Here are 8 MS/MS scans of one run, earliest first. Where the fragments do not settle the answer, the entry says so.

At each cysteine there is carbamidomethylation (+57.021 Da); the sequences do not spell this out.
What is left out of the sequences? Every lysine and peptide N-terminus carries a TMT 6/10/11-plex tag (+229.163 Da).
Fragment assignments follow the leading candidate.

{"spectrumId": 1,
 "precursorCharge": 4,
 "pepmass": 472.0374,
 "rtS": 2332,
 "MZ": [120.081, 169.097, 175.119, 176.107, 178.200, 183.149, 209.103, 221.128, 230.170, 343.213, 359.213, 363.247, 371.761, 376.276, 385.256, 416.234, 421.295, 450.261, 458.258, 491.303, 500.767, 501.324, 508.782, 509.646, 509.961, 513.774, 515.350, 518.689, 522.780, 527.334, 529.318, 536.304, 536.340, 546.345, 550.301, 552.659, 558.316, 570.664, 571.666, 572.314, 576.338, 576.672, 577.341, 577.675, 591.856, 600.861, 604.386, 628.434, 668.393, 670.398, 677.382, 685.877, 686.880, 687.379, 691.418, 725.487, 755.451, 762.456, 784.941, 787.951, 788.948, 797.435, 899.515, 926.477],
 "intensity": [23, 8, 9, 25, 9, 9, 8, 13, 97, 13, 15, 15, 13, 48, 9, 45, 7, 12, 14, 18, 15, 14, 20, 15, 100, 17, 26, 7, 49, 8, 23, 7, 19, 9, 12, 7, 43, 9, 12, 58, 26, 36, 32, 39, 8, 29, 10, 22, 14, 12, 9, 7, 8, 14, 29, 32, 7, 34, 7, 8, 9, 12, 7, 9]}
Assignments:
376.276,y1 +K
371.761,y4 2+ +PLR
421.295,y5 2+ +V
536.340,y7 2+ +ET
600.861,y8 2+ +E
509.646,y11 3+ +GIR
359.213,b1 +E
416.234,b2 +G
529.318,b3 +I
343.213,b4 2+ +R
522.780,b7 2+ +EET
572.314,b8 2+ +V
677.382,b10 2+ +PL
515.350,y2-NH3
628.434,y3-NH3
725.487,y4-NH3
363.247,y4-NH3 2+
527.334,y7-H2O 2+
591.856,y8-H2O 2+
670.398,y9-NH3 2+
755.451,y11-NH3 2+
668.393,b4-NH3
797.435,b5-NH3
926.477,b6-NH3
513.774,b7-H2O 2+
501.324,a3
230.170,tag ion
Leading candidate: EGIREETVPLRK, 99%

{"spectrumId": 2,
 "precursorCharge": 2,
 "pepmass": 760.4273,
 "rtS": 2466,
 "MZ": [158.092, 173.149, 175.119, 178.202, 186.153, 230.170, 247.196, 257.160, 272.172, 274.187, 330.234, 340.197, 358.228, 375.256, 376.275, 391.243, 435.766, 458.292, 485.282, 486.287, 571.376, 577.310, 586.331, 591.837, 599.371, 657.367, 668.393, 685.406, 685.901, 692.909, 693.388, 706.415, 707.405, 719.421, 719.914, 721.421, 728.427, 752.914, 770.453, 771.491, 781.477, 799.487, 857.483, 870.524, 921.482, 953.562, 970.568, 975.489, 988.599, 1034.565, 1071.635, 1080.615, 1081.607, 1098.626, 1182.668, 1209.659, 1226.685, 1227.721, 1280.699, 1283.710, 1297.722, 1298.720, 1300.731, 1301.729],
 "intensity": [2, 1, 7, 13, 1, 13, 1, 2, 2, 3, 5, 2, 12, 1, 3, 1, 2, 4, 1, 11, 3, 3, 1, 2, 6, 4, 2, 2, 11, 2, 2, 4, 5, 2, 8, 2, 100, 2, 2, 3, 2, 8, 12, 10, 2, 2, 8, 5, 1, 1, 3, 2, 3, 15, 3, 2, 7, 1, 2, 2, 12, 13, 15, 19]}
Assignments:
175.119,y1 +R
274.187,y2 +V
921.482,y8
1034.565,y9 +I
358.228,b1 +Q
486.287,b2 +Q
599.371,b3 +I
799.487,b5 +SL
870.524,b6 +A
158.092,y1-NH3
257.160,y2-NH3
485.282,y4-CH4SO
586.331,y5-CH4SO
657.367,y6-CH4SO
770.453,y7-CH4SO
857.483,y8-CH4SO
970.568,y9-CH4SO
1098.626,y10-CH4SO
668.393,b4-H2O
781.477,b5-H2O
953.562,b7-H2O
1182.668,b9-CH4SO
330.234,a1
458.292,a2
571.376,a3
771.491,a5
728.427,parent-CH4SO 2+
230.170,tag ion
Leading candidate: QQISLATQM(+15.99)VR, 99%

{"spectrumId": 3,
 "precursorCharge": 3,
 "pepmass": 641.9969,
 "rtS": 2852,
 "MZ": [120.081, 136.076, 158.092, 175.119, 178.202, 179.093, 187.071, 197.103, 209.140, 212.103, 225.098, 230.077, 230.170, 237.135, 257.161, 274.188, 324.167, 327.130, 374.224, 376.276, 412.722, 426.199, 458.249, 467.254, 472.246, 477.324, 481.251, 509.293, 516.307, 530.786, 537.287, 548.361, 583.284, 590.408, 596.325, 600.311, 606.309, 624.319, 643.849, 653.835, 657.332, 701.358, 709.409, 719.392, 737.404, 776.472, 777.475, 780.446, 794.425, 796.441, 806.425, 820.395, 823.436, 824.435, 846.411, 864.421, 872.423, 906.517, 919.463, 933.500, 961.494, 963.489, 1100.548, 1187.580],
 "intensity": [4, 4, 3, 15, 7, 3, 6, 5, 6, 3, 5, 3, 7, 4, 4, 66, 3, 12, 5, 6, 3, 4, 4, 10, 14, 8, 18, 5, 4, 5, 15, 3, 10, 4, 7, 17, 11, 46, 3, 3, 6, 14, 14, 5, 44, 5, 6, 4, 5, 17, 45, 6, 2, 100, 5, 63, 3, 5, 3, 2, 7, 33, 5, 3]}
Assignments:
175.119,y1 +R
274.188,y2 +V
600.311,y5 +PND
701.358,y6 +T
864.421,y7 +Y
963.489,y8 +V
1100.548,y9 +H
1187.580,y10 +S
374.224,b2 +GS
537.287,b3 +Y
624.319,b4 +S
737.404,b5 +L
824.435,b6 +S
961.494,b7 +H
481.251,b7 2+
530.786,b8 2+ +V
158.092,y1-NH3
257.161,y2-NH3
583.284,y5-NH3
846.411,y7-H2O
606.309,b4-H2O
719.392,b5-H2O
806.425,b6-H2O
472.246,b7-H2O 2+
653.835,b10-H2O 2+
509.293,a3
596.325,a4
709.409,a5
796.441,a6
933.500,a7
197.103,internal SH-CO
209.140,internal HV-CO
212.103,internal PN
225.098,internal SH
230.077,internal ND
237.135,internal HV
324.167,internal SHV
327.130,internal PND
426.199,internal PNDV
136.076,immonium Y
230.170,tag ion
Leading candidate: GSYSLSHVYTPNDVR, 99%

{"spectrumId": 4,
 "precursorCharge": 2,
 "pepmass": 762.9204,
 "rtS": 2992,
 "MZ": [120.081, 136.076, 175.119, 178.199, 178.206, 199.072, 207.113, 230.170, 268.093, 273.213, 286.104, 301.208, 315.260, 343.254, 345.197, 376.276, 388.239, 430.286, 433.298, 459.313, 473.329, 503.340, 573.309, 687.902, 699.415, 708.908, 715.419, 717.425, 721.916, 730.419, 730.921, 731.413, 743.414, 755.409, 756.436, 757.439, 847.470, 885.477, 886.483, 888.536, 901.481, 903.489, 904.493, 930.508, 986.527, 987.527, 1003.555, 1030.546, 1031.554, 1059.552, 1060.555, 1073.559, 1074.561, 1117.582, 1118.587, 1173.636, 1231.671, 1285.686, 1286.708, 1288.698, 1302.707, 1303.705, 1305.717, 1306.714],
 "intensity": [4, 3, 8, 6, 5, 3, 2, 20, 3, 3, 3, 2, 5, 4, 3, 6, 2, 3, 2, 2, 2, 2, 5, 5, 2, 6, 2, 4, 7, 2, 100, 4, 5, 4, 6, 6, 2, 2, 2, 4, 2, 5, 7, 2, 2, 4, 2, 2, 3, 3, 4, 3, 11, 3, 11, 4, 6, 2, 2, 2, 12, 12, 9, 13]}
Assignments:
376.276,y1 +K
345.197,b1 +D
573.309,b3 +ID
743.414,b5 +GL
901.481,b7 +SA
459.313,y2-CH4SO
888.536,y7-CH4SO
430.286,a2
715.419,a5
730.921,parent-CH4SO 2+
230.170,tag ion
Leading candidate: DIDGLSATM(+15.99)K, 75%; else something else, 25%

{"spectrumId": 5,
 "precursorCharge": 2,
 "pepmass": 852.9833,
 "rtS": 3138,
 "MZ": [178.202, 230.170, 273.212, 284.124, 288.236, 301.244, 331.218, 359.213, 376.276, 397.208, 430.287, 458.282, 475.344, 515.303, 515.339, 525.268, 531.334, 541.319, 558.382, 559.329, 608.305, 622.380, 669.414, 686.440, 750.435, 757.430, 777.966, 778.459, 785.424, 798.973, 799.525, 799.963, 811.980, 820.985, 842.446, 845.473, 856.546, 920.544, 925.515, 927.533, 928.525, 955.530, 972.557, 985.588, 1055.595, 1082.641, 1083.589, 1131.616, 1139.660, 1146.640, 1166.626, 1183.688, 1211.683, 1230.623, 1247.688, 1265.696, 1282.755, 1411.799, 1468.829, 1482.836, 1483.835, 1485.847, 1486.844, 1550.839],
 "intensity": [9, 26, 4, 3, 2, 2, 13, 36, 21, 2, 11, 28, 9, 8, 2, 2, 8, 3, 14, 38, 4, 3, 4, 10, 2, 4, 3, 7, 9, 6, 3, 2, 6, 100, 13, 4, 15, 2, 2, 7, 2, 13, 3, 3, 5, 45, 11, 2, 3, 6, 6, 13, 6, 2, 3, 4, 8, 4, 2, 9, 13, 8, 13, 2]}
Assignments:
376.276,y1 +K
475.344,y2 +V
622.380,y3 +M(+15.99)
750.435,y4 +Q
920.544,y6 +GL
1146.640,y8 +PE
1247.688,y9 +T
359.213,b1 +E
458.282,b2 +V
559.329,b3 +T
785.424,b5 +PE
842.446,b6 +G
955.530,b7 +L
1083.589,b8 +Q
1230.623,b9 +M(+15.99)
558.382,y3-CH4SO
686.440,y4-CH4SO
799.525,y5-CH4SO
856.546,y6-CH4SO
985.588,y7-CH4SO
1082.641,y8-CH4SO
1183.688,y9-CH4SO
1282.755,y10-CH4SO
541.319,b3-H2O
1166.626,b9-CH4SO
1265.696,b10-CH4SO
331.218,a1
430.287,a2
531.334,a3
757.430,a5
927.533,a7
1055.595,a8
820.985,parent-CH4SO 2+
284.124,internal PEG
397.208,internal PEGL
525.268,internal PEGLQ
230.170,tag ion
Leading candidate: EVTPEGLQM(+15.99)VK, 99%

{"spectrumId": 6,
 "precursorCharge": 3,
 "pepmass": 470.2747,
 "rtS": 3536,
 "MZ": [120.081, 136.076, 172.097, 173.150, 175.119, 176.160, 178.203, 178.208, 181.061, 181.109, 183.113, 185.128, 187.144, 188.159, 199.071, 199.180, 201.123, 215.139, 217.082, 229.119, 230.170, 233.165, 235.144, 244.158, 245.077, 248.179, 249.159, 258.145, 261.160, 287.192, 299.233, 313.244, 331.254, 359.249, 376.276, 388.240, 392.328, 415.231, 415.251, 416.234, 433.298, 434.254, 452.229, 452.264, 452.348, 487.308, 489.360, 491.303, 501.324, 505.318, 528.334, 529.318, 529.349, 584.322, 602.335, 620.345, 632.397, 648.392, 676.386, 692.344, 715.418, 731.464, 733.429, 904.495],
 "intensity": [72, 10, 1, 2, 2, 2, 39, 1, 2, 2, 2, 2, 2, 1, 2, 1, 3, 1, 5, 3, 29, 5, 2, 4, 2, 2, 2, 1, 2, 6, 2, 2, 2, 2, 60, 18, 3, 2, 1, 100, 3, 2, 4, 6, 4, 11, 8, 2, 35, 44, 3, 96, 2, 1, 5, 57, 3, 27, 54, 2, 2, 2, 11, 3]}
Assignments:
376.276,y1 +K
505.318,y2 +E
620.345,y3 +D
733.429,y4 +L
287.192,b1 +G
416.234,b2 +E
529.318,b3 +I
676.386,b4 +F
904.495,b6 +LD
359.249,y1-NH3
487.308,y2-H2O
244.158,y2-H2O 2+
602.335,y3-H2O
715.418,y4-H2O
388.240,a2
501.324,a3
648.392,a4
201.123,internal LD-CO
217.082,internal DE-CO
229.119,internal LD
233.165,internal IF-CO
245.077,internal DE
261.160,internal IF
120.081,immonium F
230.170,tag ion
Leading candidate: GEIFLDEK, 99%

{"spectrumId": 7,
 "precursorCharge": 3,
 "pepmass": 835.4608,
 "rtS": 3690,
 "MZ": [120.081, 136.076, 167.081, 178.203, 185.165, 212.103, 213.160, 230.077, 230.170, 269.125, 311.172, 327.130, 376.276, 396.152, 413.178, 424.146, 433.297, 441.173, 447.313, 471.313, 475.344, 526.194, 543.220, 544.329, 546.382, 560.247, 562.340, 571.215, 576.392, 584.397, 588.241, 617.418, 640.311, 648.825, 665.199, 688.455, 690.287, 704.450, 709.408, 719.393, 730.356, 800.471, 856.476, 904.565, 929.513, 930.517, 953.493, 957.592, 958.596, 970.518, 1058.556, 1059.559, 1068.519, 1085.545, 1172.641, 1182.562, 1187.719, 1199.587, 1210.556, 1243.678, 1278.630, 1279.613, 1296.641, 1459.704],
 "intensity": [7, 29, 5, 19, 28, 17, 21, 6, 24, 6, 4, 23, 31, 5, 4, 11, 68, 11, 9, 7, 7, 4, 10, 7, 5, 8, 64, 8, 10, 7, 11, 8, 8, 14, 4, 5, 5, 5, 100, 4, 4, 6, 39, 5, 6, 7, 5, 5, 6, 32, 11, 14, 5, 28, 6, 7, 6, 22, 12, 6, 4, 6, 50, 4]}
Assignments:
376.276,y1 +K
447.313,y2 +A
546.382,y3 +V
617.418,y4 +A
688.455,y5 +A
957.592,y8 +PTA
471.313,b3 +GAI
584.397,b4 +L
800.471,b6 +SE
929.513,b7 +E
1058.556,b8 +E
230.170,tag ion
958.596,y8 M+1
1059.559,b8 M+1
Leading candidate: GAILSEEELAAM(+15.99)SPTAAAVAK, 90%

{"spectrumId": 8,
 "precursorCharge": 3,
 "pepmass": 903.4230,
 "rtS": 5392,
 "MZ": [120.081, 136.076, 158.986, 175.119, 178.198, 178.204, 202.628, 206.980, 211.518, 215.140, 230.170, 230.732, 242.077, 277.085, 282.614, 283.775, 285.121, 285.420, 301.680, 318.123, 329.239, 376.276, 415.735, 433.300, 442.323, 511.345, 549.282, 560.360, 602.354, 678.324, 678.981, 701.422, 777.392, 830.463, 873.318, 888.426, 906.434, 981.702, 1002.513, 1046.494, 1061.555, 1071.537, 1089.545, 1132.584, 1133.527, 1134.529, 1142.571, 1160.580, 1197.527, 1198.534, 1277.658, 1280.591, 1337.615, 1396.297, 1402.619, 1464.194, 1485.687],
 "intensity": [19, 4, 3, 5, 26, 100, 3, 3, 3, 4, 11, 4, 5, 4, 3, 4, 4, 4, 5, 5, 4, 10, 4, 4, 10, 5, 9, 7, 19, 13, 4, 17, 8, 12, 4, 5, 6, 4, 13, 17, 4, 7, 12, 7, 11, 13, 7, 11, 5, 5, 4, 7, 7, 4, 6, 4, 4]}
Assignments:
175.119,y1 +R
549.282,y4 +TIC
678.324,y5 +E
777.392,y6 +V
906.434,y7 +E
1197.527,y10 +SGM(+15.99)
329.239,b1 +V
442.323,b2 +I
602.354,b3 +C
701.422,b4 +V
830.463,b5 +E
1002.513,b7 +GD
1089.545,b8 +S
1160.580,b9 +A
318.123,y2-NH3
888.426,y7-H2O
1046.494,y9-CH4SO
1133.527,y10-CH4SO
1280.591,y11-CH4SO
1337.615,y12-CH4SO
1071.537,b8-H2O
1142.571,b9-H2O
1061.555,a8
1132.584,a9
120.081,immonium F
230.170,tag ion
1134.529,y10-CH4SO M+1
1198.534,y10 M+1
Leading candidate: VICVEGDSAFGFSGM(+15.99)EVETICR, 99%

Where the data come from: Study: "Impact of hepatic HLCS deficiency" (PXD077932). Species of origin: Mus musculus. Sample conditions: run type: fraction series; material: liver; genotype: Hlcs floxed; time: 24 h fasted; tmt mix: eGFP-injected control and iCre-injected Hlcs liver knockout; fraction: 13. The enzyme used for digestion was trypsin. Run on Orbitrap Fusion Lumos, fragmented with HCD.